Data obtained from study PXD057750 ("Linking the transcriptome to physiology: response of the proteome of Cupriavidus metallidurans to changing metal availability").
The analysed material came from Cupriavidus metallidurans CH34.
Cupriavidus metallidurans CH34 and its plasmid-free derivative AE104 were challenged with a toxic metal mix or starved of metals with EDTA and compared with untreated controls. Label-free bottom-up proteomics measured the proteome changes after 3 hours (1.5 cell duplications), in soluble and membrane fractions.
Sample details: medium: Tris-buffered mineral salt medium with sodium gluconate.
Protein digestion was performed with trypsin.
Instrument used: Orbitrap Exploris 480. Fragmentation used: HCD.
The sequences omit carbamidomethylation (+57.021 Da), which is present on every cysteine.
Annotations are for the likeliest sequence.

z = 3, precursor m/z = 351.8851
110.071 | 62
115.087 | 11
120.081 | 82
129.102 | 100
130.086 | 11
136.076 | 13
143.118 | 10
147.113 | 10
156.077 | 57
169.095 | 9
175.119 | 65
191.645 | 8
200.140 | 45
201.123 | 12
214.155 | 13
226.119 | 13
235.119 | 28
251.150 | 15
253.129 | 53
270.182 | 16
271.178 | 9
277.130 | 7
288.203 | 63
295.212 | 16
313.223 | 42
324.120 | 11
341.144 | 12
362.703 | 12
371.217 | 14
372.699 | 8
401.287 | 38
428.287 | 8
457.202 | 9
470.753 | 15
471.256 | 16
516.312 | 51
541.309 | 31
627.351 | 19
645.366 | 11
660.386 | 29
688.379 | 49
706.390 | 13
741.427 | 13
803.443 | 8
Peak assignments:
- 175.119: y1
- 288.203: y2
- 401.287: y3
- 516.312: y4
- 741.427: y6
- 371.217: y6++
- 200.140: b2
- 313.223: b3
- 271.178: y2-NH3
- 627.351: y5-NH3
- 362.703: y6-NH3++
- 295.212: b3-H2O
- 341.144: internal PQD
Assignment: AKIPQDIIR
Reliability: 0.99
Lower-ranked matches: none in contention
Modifications: none
Theoretical neutral mass: 1052.6342 Da
Explained intensity: 35%
Bonds covered: 6 of 8
Protein match: Lipoprotein (Rmet_1069, Q1LPH1)
Position in protein: 162-170
Taxon: Cupriavidus metallidurans
Residues whose order the peaks leave open: A1-K2, P4-Q5